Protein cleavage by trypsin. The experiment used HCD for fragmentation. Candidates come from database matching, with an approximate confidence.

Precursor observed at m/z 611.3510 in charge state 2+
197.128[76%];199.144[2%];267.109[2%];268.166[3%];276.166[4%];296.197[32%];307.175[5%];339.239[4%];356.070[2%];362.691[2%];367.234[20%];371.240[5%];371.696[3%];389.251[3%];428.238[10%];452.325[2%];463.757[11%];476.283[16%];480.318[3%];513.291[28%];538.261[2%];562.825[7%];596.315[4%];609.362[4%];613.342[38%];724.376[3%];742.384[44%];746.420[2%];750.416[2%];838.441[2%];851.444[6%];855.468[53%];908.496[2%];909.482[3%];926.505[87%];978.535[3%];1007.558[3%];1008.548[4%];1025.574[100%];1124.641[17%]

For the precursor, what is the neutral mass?
The expression (m/z − 1.00728) × 2 evaluates to 1220.687 Da.

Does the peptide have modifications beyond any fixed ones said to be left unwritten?
No modifications to list.

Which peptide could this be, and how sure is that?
{"PVVALEHSITR": "near certain"}

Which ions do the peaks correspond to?
197.128  b2
199.144  internal-VV
267.109  internal-EH
276.166  y2
296.197  b3
307.175  y5^2+
339.239  a4
362.691  y6-18^2+
367.234  b4
371.240  y3-18
371.696  y6^2+
389.251  y3
428.238  y7^2+
452.325  a5
463.757  y8^2+
476.283  y4
480.318  b5
513.291  y9^2+
562.825  y10^2+
596.315  y5-17
609.362  b6
613.342  y5
724.376  y6-18
742.384  y6
746.420  b7
838.441  y7-17
855.468  y7
908.496  y8-18
909.482  y8-17
926.505  y8
1007.558  y9-18
1008.548  y9-17
1025.574  y9
1124.641  y10

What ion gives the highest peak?
The ion observed at m/z 1025.574 is y9. It represents the last 9 residues (VALEHSITR), charge 1+.

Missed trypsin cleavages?
No missed sites.

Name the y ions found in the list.
y2, y3, y4, y5, y6, y7, y8, y9 and y10.